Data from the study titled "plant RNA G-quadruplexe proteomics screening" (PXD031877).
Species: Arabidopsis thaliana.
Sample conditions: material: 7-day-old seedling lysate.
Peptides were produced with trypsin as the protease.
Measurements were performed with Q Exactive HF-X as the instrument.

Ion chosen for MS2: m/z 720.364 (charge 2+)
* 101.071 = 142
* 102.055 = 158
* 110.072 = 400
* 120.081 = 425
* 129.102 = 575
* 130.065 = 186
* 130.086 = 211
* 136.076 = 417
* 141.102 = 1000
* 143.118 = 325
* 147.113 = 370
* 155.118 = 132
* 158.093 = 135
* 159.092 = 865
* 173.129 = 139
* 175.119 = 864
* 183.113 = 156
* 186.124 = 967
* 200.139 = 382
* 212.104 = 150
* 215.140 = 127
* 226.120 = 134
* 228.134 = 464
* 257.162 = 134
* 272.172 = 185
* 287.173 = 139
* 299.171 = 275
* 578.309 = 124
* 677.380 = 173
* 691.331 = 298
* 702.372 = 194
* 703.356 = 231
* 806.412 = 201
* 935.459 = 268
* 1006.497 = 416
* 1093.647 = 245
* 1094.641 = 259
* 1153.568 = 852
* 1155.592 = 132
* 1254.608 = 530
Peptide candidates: {"K[+57.0215]TFAEEVNAAFR": 0.45, "[+57.0215]-KTFAEEVNAAFR": 0.45}
Positional isomers that this scan does not fully resolve.
Precursor neutral mass: 1438.713 Da
Fragment ions (best match):
m/z 102.055: imm(E)
m/z 120.081: imm(F)
m/z 158.093: y1-NH3
m/z 175.119: y1
m/z 287.173: b2
m/z 578.309: y5
m/z 677.380: y6
m/z 806.412: y7
m/z 935.459: y8
m/z 1006.497: y9
m/z 1153.568: y10
m/z 1254.608: y11